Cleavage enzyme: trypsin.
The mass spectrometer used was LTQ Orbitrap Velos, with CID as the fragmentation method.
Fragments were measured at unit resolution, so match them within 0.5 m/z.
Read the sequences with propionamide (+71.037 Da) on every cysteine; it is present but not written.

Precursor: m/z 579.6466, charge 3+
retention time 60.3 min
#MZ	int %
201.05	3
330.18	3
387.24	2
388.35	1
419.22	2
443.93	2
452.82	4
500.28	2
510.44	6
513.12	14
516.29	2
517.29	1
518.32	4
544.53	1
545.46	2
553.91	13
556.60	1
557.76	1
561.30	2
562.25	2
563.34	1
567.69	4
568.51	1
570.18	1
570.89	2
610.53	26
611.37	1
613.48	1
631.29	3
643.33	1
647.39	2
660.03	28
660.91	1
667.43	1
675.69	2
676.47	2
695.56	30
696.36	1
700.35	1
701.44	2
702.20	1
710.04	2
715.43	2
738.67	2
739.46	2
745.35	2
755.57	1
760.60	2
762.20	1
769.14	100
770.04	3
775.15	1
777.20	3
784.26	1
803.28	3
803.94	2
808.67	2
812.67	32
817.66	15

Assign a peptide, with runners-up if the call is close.
  LSFAVLSDEKMEVLR	99%

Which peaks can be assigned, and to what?
387.24: y3 +VLR
452.82: y7++
510.44: y8++ +D
553.91: y9++ +S
610.53: y10++ +L
660.03: y11++ +V
695.56: y12++ +A
769.14: y13++ +F
513.12: y13+++
812.67: y14++ +S
201.05: b2 +LS
419.22: b4 +FA
518.32: b5 +V
631.29: b6 +L
330.18: b3-H2O
500.28: b5-H2O